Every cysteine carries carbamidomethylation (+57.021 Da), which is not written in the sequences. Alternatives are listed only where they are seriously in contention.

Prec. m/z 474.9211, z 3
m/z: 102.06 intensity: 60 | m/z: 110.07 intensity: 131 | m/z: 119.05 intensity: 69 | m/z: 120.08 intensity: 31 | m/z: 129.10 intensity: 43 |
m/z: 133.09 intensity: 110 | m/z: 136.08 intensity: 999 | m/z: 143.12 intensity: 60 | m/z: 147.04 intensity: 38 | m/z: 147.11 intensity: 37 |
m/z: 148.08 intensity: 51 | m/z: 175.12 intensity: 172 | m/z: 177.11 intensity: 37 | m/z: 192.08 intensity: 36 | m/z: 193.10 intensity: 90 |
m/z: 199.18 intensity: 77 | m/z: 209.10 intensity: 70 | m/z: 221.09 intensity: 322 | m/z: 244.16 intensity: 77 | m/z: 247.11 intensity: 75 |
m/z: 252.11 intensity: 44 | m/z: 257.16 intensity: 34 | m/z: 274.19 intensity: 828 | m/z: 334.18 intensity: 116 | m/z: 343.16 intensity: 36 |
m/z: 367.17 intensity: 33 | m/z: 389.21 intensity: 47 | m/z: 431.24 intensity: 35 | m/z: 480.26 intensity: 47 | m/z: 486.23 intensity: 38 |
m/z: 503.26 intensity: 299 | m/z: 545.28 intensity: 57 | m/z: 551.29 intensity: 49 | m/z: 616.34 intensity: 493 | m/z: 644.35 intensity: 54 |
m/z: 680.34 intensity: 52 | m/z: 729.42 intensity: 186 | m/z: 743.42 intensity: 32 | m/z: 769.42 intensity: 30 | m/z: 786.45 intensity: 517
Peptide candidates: {"AHGTIAEVVNHFK": 0.90}
Modified residues: none | Calculated monoisotopic mass: 1421.7415 Da | Matched intensity: 13% | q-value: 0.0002 | Residues the ladder does not order: A1-H2, G3-T4, H11-F12
Peaks accounted for:
m/z: 102.06 intensity: 60 annotation: imm E | m/z: 110.07 intensity: 131 annotation: imm H | m/z: 119.05 intensity: 69 annotation: none | m/z: 120.08 intensity: 31 annotation: imm F | m/z: 129.10 intensity: 43 annotation: y1-H2O |
m/z: 133.09 intensity: 110 annotation: none | m/z: 136.08 intensity: 999 annotation: none | m/z: 143.12 intensity: 60 annotation: none | m/z: 147.04 intensity: 38 annotation: none | m/z: 147.11 intensity: 37 annotation: y1 |
m/z: 148.08 intensity: 51 annotation: none | m/z: 175.12 intensity: 172 annotation: none | m/z: 177.11 intensity: 37 annotation: none | m/z: 192.08 intensity: 36 annotation: none | m/z: 193.10 intensity: 90 annotation: none |
m/z: 199.18 intensity: 77 annotation: none | m/z: 209.10 intensity: 70 annotation: b2 | m/z: 221.09 intensity: 322 annotation: none | m/z: 244.16 intensity: 77 annotation: none | m/z: 247.11 intensity: 75 annotation: none |
m/z: 252.11 intensity: 44 annotation: none | m/z: 257.16 intensity: 34 annotation: none | m/z: 274.19 intensity: 828 annotation: none | m/z: 334.18 intensity: 116 annotation: none | m/z: 343.16 intensity: 36 annotation: none |
m/z: 367.17 intensity: 33 annotation: b4 | m/z: 389.21 intensity: 47 annotation: none | m/z: 431.24 intensity: 35 annotation: y3 | m/z: 480.26 intensity: 47 annotation: b5 | m/z: 486.23 intensity: 38 annotation: none |
m/z: 503.26 intensity: 299 annotation: none | m/z: 545.28 intensity: 57 annotation: y4 | m/z: 551.29 intensity: 49 annotation: b6 | m/z: 616.34 intensity: 493 annotation: none | m/z: 644.35 intensity: 54 annotation: y5 |
m/z: 680.34 intensity: 52 annotation: b7 | m/z: 729.42 intensity: 186 annotation: none | m/z: 743.42 intensity: 32 annotation: y6 | m/z: 769.42 intensity: 30 annotation: none | m/z: 786.45 intensity: 517 annotation: none

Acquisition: The protein sample was treated with trypsin for digestion. MS instrument: Q Exactive HF | fragmentation: HCD.